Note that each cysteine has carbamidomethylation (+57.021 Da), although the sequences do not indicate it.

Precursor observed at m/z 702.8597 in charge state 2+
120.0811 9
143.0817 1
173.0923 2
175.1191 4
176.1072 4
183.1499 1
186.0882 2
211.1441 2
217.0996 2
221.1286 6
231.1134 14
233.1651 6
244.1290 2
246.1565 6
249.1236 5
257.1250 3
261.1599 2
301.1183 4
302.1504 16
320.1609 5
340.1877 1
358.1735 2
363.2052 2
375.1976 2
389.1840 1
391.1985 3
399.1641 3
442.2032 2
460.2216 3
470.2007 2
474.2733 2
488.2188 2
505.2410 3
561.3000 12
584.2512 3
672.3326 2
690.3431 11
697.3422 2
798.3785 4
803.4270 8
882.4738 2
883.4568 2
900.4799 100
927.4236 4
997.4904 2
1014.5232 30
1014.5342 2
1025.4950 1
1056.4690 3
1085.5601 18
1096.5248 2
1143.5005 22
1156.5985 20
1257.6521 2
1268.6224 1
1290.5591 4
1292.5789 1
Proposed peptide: FTAANPLESVEAR (confident)
Matched intensity: 79%
Neutral mass: 1403.705 Da
Assignments: 900.48 (y8), 1014.52 (y9), 1156.60 (y11), 1085.56 (y10), 302.15 (b3-H2O), 231.11 (b2-H2O), 561.30 (y5), 690.34 (y6), 120.08 (imm(F)), 803.43 (y7), 221.13 (a2), 246.16 (y2), 320.16 (b3), 249.12 (b2), 175.12 (y1), 257.13 (internal-AAN), 391.20 (b4), 505.24 (b5), 1257.65 (y12), 997.49 (y9-NH3), 488.22 (b5-NH3), 883.46 (y8-NH3), 244.13 (internal-TAA), 375.20 (y3), 882.47 (y8-H2O), 358.17 (y3-NH3), 211.14 (internal-PL), 173.09 (internal-TA), 186.09 (internal-AN), 672.33 (y6-H2O), 363.21 (a4), 183.15 (internal-PL-CO), 340.19 (internal-PLE), 143.08 (internal-AA)

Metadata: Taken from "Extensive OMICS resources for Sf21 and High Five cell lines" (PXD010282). Species in the dataset: Spodoptera frugiperda and Trichoplusia ni. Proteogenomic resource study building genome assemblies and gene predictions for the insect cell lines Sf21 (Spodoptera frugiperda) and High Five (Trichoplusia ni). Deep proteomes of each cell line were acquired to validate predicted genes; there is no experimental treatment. The proteins had been digested by trypsin. These are deconvoluted peaks, so an ion of higher charge, the precursor included, can appear at its 1+ m/z.